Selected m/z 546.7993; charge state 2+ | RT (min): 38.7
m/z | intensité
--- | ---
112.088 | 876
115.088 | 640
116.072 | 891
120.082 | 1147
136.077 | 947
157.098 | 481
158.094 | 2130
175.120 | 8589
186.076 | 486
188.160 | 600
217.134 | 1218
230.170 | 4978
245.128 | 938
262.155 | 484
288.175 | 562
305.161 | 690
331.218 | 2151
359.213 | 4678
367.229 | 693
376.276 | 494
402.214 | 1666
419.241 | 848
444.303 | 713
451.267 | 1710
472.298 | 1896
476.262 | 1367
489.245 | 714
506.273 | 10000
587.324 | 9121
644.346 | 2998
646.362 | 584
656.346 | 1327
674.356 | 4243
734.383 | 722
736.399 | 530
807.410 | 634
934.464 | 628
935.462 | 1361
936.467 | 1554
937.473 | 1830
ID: (+229.16)-ELDSPFR - 0.95
Modifications: a TMT 6/10/11-plex tag on the N-terminus
Calculated monoisotopic mass: 1091.5814 Da
Precursor mass error: +2.4 ppm
Cleavages seen: 5 of 6
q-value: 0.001
Protein match: Protein PHTF2 (Phtf2, Q8CB19)
Residues: 700-706
Protein's organism: Mus musculus
What each peak is: 112.088 (imm R-NH3), 120.082 (imm F), 158.094 (y1-NH3), 175.120 (y1), 230.170 (cleaved tag), 245.128 (y4-NH3++), 305.161 (y2-NH3), 331.218 (a1), 359.213 (b1), 402.214 (y3-NH3), 419.241 (y3), 444.303 (a2), 472.298 (b2), 489.245 (y4-NH3), 506.273 (y4), 587.324 (b3), 646.362 (a4), 656.346 (b4-H2O), 674.356 (b4), 734.383 (y6)

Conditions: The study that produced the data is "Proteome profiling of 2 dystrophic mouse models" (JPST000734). Species sampled: Mus musculus. Conditions of this sample: strain: C57BL/6 background; material: tibialis anterior muscle; health: mixed: healthy and Duchenne muscular dystrophy models; multiplexed genotypes: wild type, mdx, mdx52 (3 mice each); fraction: IEF fraction 33. Peptides were produced with trypsin as the protease. How were the spectra acquired? On Q Exactive, using HCD.